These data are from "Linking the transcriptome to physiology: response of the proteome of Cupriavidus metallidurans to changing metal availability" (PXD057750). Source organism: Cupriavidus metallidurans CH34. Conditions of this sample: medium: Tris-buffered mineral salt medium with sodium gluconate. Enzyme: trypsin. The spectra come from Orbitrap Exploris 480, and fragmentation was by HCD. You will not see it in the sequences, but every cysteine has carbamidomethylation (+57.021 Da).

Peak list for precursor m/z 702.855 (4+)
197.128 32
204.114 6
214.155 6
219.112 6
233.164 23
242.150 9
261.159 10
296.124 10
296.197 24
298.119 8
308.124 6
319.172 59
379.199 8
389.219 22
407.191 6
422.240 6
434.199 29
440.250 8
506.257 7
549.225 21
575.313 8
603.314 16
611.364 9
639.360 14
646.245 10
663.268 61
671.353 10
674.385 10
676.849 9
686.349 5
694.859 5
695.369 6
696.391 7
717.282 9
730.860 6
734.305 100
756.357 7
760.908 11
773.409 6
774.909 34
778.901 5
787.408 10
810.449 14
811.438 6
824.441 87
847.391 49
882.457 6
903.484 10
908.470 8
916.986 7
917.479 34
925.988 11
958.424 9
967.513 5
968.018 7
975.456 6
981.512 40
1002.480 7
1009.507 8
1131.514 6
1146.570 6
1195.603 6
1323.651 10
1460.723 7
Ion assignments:
197.13 int PV
214.16 int LQ-28
233.16 a2
242.15 int LQ
261.16 b2
296.20 int PVV
319.17 y3
389.22 b3
434.20 y4
506.26 b8(2+)
549.23 y5
611.36 a5
639.36 b5
646.25 y6-17
663.27 y6
676.85 b11(2+)
696.39 b6
717.28 y7-17
734.31 y7
774.91 b13(2+)
824.44 b14(2+)
847.39 y8
882.46 b7
908.47 b15-18(2+)
917.48 b15(2+)
958.42 y9-17
975.46 y9
981.51 b16(2+)
Rank 1: FLQLHGWEQGRPVVWQIANDDGSR
Confidence: 99%
Chemical formula: C126H186N38O36
Calculated mass: 2807.3892 Da
From protein: Membrane-bound lytic murein transglycosylase B (mltB, Q1LQF8)
Taxon: Cupriavidus metallidurans
Precursor neutral mass: 2807.391 Da
Residues whose order the peaks leave open: F1-L2, L4-H5, Q9-R11, P12-V13, G22-R24